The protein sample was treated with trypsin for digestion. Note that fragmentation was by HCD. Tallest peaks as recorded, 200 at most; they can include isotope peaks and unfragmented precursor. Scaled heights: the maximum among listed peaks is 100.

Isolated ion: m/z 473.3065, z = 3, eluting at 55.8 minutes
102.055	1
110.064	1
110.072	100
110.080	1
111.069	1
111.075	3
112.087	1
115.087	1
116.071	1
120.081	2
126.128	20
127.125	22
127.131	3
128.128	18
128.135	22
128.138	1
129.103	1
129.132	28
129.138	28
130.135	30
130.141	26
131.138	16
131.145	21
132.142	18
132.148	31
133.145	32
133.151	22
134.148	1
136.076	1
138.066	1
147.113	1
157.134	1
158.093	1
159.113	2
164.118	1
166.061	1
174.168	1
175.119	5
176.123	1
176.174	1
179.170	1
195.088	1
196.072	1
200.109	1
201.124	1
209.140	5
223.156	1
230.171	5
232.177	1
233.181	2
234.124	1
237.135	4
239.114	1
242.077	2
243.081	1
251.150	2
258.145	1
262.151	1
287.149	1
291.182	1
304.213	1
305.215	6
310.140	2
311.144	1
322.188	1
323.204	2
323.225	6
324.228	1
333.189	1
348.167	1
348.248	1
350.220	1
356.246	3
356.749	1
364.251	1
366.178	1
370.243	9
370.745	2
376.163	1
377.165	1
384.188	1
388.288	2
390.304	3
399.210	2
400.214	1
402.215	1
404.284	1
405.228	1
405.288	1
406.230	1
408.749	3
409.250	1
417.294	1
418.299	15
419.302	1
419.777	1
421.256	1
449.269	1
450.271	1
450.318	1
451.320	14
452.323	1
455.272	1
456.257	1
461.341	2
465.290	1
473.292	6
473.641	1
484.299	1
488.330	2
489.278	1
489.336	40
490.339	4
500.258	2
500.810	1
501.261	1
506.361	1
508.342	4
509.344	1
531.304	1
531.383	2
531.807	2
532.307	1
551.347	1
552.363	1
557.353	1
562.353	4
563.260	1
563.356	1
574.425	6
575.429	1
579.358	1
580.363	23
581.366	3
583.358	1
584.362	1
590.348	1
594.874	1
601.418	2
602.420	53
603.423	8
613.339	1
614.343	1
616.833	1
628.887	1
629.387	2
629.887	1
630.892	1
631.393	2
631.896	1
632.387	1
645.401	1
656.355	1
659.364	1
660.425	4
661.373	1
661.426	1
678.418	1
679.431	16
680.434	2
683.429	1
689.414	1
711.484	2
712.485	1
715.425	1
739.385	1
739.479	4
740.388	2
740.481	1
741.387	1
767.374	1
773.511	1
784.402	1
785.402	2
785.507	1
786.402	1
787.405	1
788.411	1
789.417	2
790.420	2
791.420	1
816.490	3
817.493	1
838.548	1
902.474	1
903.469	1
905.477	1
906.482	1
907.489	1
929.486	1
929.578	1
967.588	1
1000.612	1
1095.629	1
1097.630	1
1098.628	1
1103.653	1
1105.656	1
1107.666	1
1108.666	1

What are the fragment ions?
102.055 is immonium E, 110.072 is immonium H, 111.075 is immonium H isotope, 126.128 is tag reporter, 127.125 is tag reporter, 127.131 is tag reporter, 128.128 is tag reporter, 128.135 is tag reporter, 128.138 is tag reporter, 129.132 is tag reporter, 129.138 is tag reporter, 130.135 is tag reporter, 130.141 is tag reporter, 131.138 is tag reporter, 131.145 is tag reporter, 132.142 is tag reporter, 132.148 is tag reporter, 133.145 is tag reporter, 133.151 is tag reporter, 134.148 is tag reporter, 209.140 is int HV-CO, 223.156 is int LH-CO, 237.135 is int HV, 251.150 is int LH, 305.215 is cleaved tag, 322.188 is int ALH, 348.167 is int HVE-H2O, 350.220 is int LHV, 366.178 is int HVE, 370.243 is b(4)++, 370.745 is b(4)++ isotope, 390.304 is a(1), 408.749 is y(4)++, 409.250 is y(4)++ isotope, 418.299 is b(1), 419.302 is b(1) isotope, 419.777 is b(5)++, 421.256 is int ALHV, 451.320 is y(1), 452.323 is y(1) isotope, 461.341 is a(2), 465.290 is y(5)++, 484.299 is b(6)++, 489.336 is b(2), 490.339 is b(2) isotope, 500.810 is y(6)++, 562.353 is y(2)-H2O, 563.356 is y(2)-H2O isotope, 574.425 is a(3), 575.429 is a(3) isotope, 580.363 is y(2), 581.366 is y(2) isotope, 602.420 is b(3), 603.423 is b(3) isotope, 661.426 is y(3)-H2O, 679.431 is y(3), 680.434 is y(3) isotope, 711.484 is a(4), 712.485 is a(4) isotope, 739.479 is b(4), 740.481 is b(4) isotope, 816.490 is y(4), 817.493 is y(4) isotope, 838.548 is b(5), 929.578 is y(5), 967.588 is b(6), 1000.612 is y(6)

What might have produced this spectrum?
* (tmtpro)-LALHVEK(tmtpro) (confident)

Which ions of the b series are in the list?
b1, b2, b3, b4, b5 and b6.

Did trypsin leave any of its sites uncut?
No missed sites.

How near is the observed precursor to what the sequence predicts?
Calculation gives m/z 473.3056, hence an error of +1.9 ppm.

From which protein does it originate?
Mediator of RNA polymerase II transcription subunit 16 (MED16, Q9Y2X0, Homo sapiens), residues 143 to 149.